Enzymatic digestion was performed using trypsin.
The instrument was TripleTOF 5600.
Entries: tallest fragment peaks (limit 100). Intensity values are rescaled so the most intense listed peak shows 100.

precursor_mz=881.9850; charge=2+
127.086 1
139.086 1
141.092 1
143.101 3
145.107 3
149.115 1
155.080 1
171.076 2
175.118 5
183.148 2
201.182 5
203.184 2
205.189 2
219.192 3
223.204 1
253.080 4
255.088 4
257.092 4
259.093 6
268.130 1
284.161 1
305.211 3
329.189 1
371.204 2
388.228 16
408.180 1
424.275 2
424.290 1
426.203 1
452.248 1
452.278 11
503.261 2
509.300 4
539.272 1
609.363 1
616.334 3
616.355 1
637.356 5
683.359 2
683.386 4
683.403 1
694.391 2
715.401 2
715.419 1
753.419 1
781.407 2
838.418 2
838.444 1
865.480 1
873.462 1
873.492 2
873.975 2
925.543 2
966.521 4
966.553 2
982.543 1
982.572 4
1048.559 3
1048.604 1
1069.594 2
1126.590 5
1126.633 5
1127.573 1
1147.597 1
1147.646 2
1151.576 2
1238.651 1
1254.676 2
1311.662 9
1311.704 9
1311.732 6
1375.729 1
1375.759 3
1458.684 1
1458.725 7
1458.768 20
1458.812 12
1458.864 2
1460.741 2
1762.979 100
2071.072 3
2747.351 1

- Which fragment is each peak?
  175.118 is y1 +R; 388.228 is y3 +NV; 503.261 is y4 +D; 616.334 is y5 +L; 715.401 is y6 +V; 925.543 is y8 +PI; 982.572 is y9 +G; 1069.594 is y10 +S; 1126.633 is y11 +G; 1254.676 is y12 +Q; 1311.704 is y13 +G; 452.278 is b1 +(+304.21)-F; 509.300 is b2 +G; 637.356 is b3 +Q; 694.391 is b4 +G; 781.407 is b5 +S; 838.444 is b6 +G; 1048.559 is b8 +PI; 1147.646 is b9 +V; 1375.759 is b11 +LD; 371.204 is y3-NH3; 424.290 is a1; 609.363 is a3; 753.419 is a5; 873.492 is precursor-NH3^2; 1762.979 is precursor; 305.211 is cleaved tag

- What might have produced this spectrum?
  1. (+304.21)-FGQGSGPIVLDNVR [secure]

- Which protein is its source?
  Scavenger receptor cysteine-rich domain-containing protein DMBT1 (DMBT1, A0ABI7X740), residues 132 to 145.

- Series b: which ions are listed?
  b1, b2, b3, b4, b5, b6, b8, b9 and b11.

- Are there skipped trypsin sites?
  Zero missed sites.

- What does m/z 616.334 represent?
  That's y5 at m/z 616.334, in other words the last 5 residues (LDNVR), charge 1+.